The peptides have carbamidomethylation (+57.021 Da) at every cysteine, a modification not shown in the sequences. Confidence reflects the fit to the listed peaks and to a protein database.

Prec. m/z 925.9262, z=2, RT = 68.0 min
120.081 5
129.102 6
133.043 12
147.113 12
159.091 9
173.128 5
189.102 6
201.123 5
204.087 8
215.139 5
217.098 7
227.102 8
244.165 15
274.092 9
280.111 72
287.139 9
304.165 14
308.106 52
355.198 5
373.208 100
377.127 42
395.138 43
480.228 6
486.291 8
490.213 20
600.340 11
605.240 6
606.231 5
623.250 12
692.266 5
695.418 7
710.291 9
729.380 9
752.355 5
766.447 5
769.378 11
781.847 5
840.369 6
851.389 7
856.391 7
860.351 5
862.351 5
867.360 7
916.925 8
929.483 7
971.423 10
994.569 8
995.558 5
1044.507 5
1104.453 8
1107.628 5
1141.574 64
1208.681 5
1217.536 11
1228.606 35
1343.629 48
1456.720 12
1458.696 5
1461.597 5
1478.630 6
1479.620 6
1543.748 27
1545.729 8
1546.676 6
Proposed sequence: CFSIDSPDSLENIPEK
Posterior probability: 99%
Monoisotopic mass: 1849.8404 Da; Matched intensity: 73%; Bonds covered: 12 of 15; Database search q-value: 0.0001; Cleavage: one end was not made by the enzyme; Order taken from the database: C1-F2, S9-L10, P14-E15
Ions assigned:
147.11 → y1+
373.21 → y3+
486.29 → y4+
600.34 → y5+
729.38 → y6+
929.48 → y8+
1044.51 → y9+
1141.57 → y10+
1228.61 → y11+
1343.63 → y12+
1456.72 → y13+
1543.75 → y14+
308.11 → b2+
395.14 → b3+
623.25 → b5+
1478.63 → b13+
129.10 → y1-H2O+
355.20 → y3-H2O+
377.13 → b3-H2O+
490.21 → b4-H2O+
605.24 → b5-H2O+
692.27 → b6-H2O+
1104.45 → b10-H2O+
133.04 → a1+
280.11 → a2+
916.93 → p-H2O++
173.13 → int SI-CO
201.12 → int SI
227.10 → int PE
120.08 → immonium F

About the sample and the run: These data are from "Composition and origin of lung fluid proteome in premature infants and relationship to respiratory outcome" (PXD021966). The biological material was derived from Homo sapiens. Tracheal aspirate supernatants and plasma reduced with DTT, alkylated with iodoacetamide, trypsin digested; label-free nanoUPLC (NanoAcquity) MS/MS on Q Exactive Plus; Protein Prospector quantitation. The sample: material: tracheal aspirate; clinical group: intubated premature infant with lung injury. Digestion enzyme: trypsin. Fragmentation by HCD.